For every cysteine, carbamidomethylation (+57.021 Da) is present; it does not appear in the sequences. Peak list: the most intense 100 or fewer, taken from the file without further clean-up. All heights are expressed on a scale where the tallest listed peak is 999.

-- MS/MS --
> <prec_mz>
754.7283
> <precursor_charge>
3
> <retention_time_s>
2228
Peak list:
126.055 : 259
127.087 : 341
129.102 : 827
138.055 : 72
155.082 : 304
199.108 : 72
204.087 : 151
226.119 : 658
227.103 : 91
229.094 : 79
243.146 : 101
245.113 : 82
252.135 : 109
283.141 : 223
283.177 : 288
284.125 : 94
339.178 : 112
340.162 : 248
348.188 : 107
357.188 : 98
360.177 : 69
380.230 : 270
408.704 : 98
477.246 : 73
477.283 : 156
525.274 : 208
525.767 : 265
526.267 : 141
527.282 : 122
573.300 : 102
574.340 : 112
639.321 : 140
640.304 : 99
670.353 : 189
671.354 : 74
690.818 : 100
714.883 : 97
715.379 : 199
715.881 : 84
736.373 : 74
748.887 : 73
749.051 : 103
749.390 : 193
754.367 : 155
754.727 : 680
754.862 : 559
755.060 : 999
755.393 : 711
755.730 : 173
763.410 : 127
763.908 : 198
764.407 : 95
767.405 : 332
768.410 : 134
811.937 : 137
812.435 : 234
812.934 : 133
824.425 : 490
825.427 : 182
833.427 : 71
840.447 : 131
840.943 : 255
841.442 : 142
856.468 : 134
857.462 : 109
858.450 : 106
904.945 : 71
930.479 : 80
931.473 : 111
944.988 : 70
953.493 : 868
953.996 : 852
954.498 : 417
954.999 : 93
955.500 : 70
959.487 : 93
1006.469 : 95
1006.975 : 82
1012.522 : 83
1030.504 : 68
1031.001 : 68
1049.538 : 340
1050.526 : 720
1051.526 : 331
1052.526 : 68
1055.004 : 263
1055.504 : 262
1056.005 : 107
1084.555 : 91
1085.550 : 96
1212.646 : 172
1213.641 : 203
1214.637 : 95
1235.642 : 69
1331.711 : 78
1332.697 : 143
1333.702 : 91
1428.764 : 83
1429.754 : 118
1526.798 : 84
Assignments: internal GP-CO (127.087), y1-H2O (129.102), internal GP (155.082), internal PQ[Deamidated]-CO (199.108), internal PQ (226.119), internal PQ[Deamidated] (227.103), b3 (229.094), internal NK (243.146), internal GPP (252.135), b6-NH3++ (283.141), internal PGK (283.177), internal PQ[Deamidated]G (284.125), b4-H2O (339.178), b4-NH3 (340.162), y4 (348.188), b4 (357.188), b8-NH3++ (360.177), internal PPGK (380.230), b9-NH3++ (408.704), internal PQGPP (477.246), internal PPPGK (477.283), y11++ (525.767), y11++ 13C (526.267), y6 (573.300), internal PPPPGK (574.340), b7 (639.321), y7 (670.353), y7 13C (671.354), y15++ (715.379), y15++ 13C (715.881), b8 (736.373), precursor-NH3+++ (749.051), y8-H2O (749.390), precursor+++ (754.727), precursor+++ 13C (755.060), precursor+++ 13C2 (755.393), precursor+++ 13C3 (755.730), y16++ (763.908), y16++ 13C (764.407), y8 (767.405), y8 13C (768.410), y17++ (812.435), y17++ 13C (812.934), y9 (824.425), y9 13C (825.427), b9 (833.427), y18++ (840.943), y18++ 13C (841.442), b10 (930.479), y20-NH3++ (944.988), y20++ (953.493), y20++ 13C (953.996), y20++ 13C2 (954.498), y20++ 13C3 (954.999), b23-H2O++ (1049.538), y11 (1050.526), y11 13C (1051.526), y11 13C2 (1052.526), b12 (1084.555), b12 13C (1085.550), b13 (1212.646), b13 13C (1213.641), b13 13C2 (1214.637), y13 (1235.642), y14 (1332.697), y14 13C (1333.702), y15 (1429.754), y16 (1526.798)
Sequences that fit:
1. GGNKPQGPPPPGKPQ[Deamidated]GPPPQGGSK [99%]
PTMs: deamidation on Q15
Molecular formula: C99H156N30O31
Error: +3.4 ppm
Share of listed intensity explained: 79%
Backbone bonds with an ion: 15 of 23
Order not fixed by the main ion series: G1-N3, P5-Q6, P14-Q15, P19-Q20, G21-K24

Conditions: The biological material was derived from Homo sapiens. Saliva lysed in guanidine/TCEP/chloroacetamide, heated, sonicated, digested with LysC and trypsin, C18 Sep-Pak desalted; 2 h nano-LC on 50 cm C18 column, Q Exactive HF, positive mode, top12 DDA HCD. Sample conditions: material: stimulated saliva; extract: LysC and trypsin digest; method: nano-LC C18 reversed phase, Q Exactive HF, top12 DDA HCD. The technique used to fragment the peptides was HCD.